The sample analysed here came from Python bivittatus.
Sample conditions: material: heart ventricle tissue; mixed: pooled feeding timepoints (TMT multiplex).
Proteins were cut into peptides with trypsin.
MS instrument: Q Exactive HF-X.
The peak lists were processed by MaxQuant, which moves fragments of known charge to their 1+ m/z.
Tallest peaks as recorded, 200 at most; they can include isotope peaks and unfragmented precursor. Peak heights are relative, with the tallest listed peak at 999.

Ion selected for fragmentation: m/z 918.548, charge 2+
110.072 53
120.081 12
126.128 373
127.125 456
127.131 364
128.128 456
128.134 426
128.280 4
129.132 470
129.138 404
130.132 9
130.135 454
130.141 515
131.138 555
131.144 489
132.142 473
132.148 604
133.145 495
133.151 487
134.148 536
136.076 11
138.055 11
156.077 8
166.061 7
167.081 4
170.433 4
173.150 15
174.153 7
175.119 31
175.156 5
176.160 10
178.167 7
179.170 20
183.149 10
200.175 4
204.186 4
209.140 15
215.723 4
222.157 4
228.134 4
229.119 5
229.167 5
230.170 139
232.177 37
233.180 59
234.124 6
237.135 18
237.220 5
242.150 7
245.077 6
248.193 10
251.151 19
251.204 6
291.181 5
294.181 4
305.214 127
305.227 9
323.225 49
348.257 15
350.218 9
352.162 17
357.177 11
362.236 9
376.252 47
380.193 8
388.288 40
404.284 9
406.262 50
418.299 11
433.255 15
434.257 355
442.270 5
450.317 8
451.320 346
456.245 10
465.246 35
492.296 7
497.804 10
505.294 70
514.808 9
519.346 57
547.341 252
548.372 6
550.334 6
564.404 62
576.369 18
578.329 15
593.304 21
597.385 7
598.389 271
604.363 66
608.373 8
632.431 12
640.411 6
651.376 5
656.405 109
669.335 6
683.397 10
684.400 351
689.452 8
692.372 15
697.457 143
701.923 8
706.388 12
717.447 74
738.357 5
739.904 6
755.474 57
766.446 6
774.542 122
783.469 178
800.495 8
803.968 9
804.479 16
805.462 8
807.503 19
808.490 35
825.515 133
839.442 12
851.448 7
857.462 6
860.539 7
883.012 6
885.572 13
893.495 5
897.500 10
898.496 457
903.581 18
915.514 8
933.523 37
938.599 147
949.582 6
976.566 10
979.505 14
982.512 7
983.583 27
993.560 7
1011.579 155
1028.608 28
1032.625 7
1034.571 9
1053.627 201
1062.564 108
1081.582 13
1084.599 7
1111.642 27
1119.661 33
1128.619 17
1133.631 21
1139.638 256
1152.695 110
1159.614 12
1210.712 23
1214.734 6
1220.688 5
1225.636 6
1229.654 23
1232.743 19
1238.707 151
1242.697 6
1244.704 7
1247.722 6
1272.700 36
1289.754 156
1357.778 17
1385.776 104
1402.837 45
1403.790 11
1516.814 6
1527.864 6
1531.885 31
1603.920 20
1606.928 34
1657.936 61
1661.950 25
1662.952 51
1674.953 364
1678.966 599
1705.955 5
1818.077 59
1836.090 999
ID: [TMTpro]-EIHVDIQVFK[TMTpro] [confident, 99%]
Modified residues: a TMTpro tag on the N-terminus and a TMTpro tag on K10
Chemical formula: C73[13C]14H140N16[15N]4O22
Calculated mass: 1835.0802 Da
Share of listed intensity explained: 81%
Protein: Smoothelin-like protein 2 (SMTNL2, A0A9F2PL82)
Organism: Python bivittatus
What each peak is:
451.32: y1
598.39: y2
697.46: y3
825.52: y4
938.60: y5
1053.63: y6
1152.70: y7
1289.75: y8
1402.84: y9
701.92: y9++
434.26: b1
547.34: b2
684.40: b3
783.47: b4
898.50: b5
1011.58: b6
1139.64: b7
1238.71: b8
1385.78: b9
807.50: y4-H2O
808.49: y4-NH3
993.56: b6-H2O
1220.69: b8-H2O
406.26: a1
519.35: a2
656.41: a3
755.47: a4
983.58: a6
1111.64: a7
1210.71: a8
1357.78: a9
1836.09: prec
209.14: HV-CO internal
228.13: QV internal
229.12: DI internal
237.14: HV internal
242.15: IQ internal
251.15: IH internal
350.22: IHV internal
352.16: HVD internal
357.18: DIQ internal
456.25: VDIQ internal
465.25: IHVD internal
110.07: imm. H
120.08: imm. F
305.21: intact tag
126.13: tag reporter
127.13: tag reporter
127.13: tag reporter
128.13: tag reporter
128.13: tag reporter
129.13: tag reporter
129.14: tag reporter
130.13: tag reporter
130.14: tag reporter
130.14: tag reporter
131.14: tag reporter
131.14: tag reporter
132.14: tag reporter
132.15: tag reporter
133.15: tag reporter
133.15: tag reporter
134.15: tag reporter